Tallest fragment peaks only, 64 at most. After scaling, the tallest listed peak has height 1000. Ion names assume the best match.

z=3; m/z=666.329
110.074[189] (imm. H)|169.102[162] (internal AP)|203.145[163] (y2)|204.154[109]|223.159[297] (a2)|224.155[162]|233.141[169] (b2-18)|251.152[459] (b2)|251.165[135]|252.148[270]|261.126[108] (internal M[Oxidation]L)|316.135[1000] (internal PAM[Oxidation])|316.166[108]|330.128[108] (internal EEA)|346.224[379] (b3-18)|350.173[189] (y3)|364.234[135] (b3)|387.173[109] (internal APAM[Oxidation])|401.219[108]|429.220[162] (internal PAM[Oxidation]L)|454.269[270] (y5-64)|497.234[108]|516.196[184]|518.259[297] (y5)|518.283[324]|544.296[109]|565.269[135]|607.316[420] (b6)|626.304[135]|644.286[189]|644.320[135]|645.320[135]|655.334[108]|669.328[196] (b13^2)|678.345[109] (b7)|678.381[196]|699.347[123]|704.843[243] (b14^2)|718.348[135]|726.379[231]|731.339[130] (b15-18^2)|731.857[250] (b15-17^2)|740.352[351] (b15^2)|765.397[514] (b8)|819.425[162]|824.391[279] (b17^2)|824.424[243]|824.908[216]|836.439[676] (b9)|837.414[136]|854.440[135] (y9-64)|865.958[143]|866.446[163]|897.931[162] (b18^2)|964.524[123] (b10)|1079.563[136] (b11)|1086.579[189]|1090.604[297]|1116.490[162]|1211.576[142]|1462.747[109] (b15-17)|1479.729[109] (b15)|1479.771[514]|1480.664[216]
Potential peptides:
1) HLLGGEASAKDEEAAPAM[Oxidation]LA, 99%
Molecular formula: C84H137N23O31S
Calculated mass: 1995.9572 Da
Intensity explained: 59%
Backbone bonds with an ion: 13 of 19
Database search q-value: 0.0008
Residues the ladder does not order: H1-L2, G4-E6, P16-A17, L19-A20

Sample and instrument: The study's record names Arabidopsis thaliana and Zea mays. The proteins had been digested by trypsin. The instrument was TripleTOF 5600.